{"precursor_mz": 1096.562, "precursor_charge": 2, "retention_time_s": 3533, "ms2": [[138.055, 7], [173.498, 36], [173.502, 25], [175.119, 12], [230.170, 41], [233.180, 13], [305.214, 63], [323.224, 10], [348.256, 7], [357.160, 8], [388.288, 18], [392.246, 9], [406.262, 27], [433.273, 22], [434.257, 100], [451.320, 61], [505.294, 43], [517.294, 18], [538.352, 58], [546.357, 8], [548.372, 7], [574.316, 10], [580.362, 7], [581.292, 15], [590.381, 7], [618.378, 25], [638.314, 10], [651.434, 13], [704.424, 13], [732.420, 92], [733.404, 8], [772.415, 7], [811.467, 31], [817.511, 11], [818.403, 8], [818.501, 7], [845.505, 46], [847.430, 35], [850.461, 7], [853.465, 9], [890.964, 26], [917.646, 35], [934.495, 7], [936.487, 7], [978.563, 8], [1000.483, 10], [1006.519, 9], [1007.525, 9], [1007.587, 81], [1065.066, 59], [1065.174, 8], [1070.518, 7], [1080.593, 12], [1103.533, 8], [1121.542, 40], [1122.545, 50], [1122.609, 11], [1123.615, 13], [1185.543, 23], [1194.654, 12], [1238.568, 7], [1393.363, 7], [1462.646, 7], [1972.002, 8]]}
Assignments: tag ion = 305.214 | internal-PVC(+57.02) = 357.160 | a1 = 406.262 | b1 = 434.257 | y1 = 451.320 | b2-CH4SO = 517.294 | y2 = 538.352 | b3-CH4SO = 574.316 | b2 = 581.292 | b3 = 638.314 | y3 = 651.434 | b5-CH4SO = 772.415 | y4 = 811.467 | b5-H2O = 818.403 | b7-CH4SO = 1006.519 | b7-CH4SO+i = 1007.525 | y6 = 1007.587 | b7 = 1070.518 | b8-CH4SO = 1121.542 | b8-CH4SO+i = 1122.545 | y7 = 1122.609 | y7+i = 1123.615 | b8 = 1185.543
First choice: (+304.21)-EM(+15.99)GPTYADPVC(+57.02)LSK(+304.21) 0.99
Mods: a TMTpro tag on the N-terminus, oxidation on M2, carbamidomethylation on C11 and a TMTpro tag on K14 | Elemental formula: C83[13C]14H156N18[15N]4O30S2 | Intensity explained: 47% | Bond coverage: 9 of 13 | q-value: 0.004 | Observed mass: 2191.109 Da | Residues whose order the peaks leave open: P4-A7, P9-V10

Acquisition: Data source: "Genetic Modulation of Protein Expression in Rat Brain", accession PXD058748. Source species: Rattus norvegicus. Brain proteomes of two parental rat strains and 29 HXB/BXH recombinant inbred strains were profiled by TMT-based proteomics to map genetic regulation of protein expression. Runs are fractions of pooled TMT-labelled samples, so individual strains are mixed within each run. Experimental condition: material: whole brain. Peptides were generated by digestion with trypsin. Fragmentation by HCD; spectra measured on Orbitrap Fusion.